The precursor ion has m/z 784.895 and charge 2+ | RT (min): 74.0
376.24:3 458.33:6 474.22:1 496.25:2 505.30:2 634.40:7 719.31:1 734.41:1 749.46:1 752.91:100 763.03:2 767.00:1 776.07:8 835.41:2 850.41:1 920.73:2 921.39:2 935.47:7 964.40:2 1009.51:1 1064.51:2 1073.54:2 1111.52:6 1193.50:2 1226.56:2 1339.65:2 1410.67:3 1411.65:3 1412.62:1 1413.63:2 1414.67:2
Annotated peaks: {"496.25": "y_4", "1073.54": "b_7", "776.07": "precursor-H2O^2+"}
Sequence: (tmt)-DELM(ox)PLESAYR (prob. 0.80)

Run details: The sample was sourced from Homo sapiens. Sample conditions: run type: fraction series; strain: Jurkat; material: cells; health: T-cell acute lymphoblastic leukemia cell line; time: 4 hours; tmt channels: vehicle (DMSO) x3, ALV1 1 µM, ALV2 1 µM; fraction: 1. Digest: trypsin. Measured on Orbitrap Fusion Lumos (CID). MS2 resolution: low (0.5 m/z tolerance).